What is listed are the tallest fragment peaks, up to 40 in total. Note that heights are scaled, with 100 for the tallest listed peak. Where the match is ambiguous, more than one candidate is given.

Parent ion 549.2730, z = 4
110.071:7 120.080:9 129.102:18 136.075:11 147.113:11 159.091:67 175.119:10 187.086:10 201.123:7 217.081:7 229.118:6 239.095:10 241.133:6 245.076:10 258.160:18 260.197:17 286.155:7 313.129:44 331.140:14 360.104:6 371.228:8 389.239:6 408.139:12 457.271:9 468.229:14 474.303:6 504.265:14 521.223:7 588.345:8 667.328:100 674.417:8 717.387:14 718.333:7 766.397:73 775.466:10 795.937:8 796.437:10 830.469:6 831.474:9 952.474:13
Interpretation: IDEDMSNGLHGHITSLSVLR
Chance of being right: 85%
Modified residues: none | Precursor mass error: -10.0 ppm | Explained intensity: 13% | Bond coverage: 6 of 19 | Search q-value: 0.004 | Neutral mass: 2193.063 Da | Residues whose order the peaks leave open: I1-D2, E3-M5, S6-I13, S15-L16, S17-L19
Peak annotations: 175.119 (y1) | 474.303 (y4) | 674.417 (y6) | 775.466 (y7) | 795.937 (y15^2) | 229.118 (b2) | 457.271 (y4-NH3) | 201.123 (a2) | 110.071 (H immonium) | 796.437 (y15^2+i)

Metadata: Sample details: organism: Aurantiochytrium limacinum; strain: ATCC MYA-1381. Proteolysis: trypsin. Fragment spectra were generated by HCD and measured on Orbitrap Fusion Lumos.